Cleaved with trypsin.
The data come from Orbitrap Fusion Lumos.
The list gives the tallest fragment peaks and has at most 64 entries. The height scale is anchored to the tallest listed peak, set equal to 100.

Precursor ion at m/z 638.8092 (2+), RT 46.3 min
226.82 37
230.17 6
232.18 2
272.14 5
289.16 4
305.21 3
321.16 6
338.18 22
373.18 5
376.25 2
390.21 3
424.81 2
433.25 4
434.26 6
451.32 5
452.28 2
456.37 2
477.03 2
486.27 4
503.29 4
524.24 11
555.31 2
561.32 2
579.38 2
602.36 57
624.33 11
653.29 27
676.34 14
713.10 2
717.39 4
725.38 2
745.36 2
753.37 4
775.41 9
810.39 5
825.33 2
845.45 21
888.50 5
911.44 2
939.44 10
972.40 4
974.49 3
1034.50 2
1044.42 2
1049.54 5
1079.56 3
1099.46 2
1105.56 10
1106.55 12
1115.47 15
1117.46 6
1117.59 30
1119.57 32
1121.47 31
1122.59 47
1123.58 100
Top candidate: (+304.21)-FGDEGEYR
Assignment confidence: confident
Modifications: a TMTpro tag on the N-terminus | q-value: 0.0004
Annotated peaks: 305.21 is intact tag, 321.16 is y2-17, 338.18 is y2, 452.28 is b1, 524.24 is y4, 624.33 is b3, 653.29 is y5, 725.38 is a4, 753.37 is b4, 810.39 is b5, 825.33 is y7, 911.44 is a6, 939.44 is b6